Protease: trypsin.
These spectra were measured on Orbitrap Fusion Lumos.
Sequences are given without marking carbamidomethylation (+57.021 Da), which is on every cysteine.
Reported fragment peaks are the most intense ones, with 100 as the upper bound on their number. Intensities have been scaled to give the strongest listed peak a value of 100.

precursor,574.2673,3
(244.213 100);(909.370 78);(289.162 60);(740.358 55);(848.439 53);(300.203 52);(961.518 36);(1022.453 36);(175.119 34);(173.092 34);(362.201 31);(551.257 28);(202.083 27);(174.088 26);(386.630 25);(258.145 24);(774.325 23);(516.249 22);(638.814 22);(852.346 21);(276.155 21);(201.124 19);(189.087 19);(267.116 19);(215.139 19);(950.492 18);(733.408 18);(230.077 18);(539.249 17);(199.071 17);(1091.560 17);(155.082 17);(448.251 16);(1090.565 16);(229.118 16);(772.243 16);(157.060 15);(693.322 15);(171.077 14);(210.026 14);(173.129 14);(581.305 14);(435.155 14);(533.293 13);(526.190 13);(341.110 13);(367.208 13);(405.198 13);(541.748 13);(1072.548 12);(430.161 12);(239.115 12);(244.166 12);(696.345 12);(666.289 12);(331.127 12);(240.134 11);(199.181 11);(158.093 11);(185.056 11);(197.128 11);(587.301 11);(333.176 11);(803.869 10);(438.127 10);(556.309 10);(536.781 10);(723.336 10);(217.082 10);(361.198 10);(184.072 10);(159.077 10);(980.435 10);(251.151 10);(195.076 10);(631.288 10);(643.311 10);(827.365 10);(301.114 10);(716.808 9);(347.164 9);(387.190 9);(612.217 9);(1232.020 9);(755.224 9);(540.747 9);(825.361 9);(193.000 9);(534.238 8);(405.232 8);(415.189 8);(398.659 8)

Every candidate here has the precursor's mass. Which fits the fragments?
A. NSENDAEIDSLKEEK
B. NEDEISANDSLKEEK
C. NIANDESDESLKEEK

A - NSENDAEIDSLKEEK.

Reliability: secure
Assigned peaks: y2 +EK 276.155, y3 +E 405.198, y4 +K 533.293, y6 +SL 733.408, y6²⁺ 367.208, y7 +D 848.439, y8 +I 961.518, y9 +E 1090.565, y10²⁺ +A 581.305, y11²⁺ +D 638.814, y14²⁺ +SEN 803.869, b2 +NS 202.083, b3 +E 331.127, y2-H2O 258.145, y3-H2O 387.190, y9-H2O 1072.548, y9-H2O²⁺ 536.781, b2-H2O 184.072, b2-NH3 185.056, a2 174.088, NDA internal 301.114, ENDA internal 430.161, y9 iso1 1091.560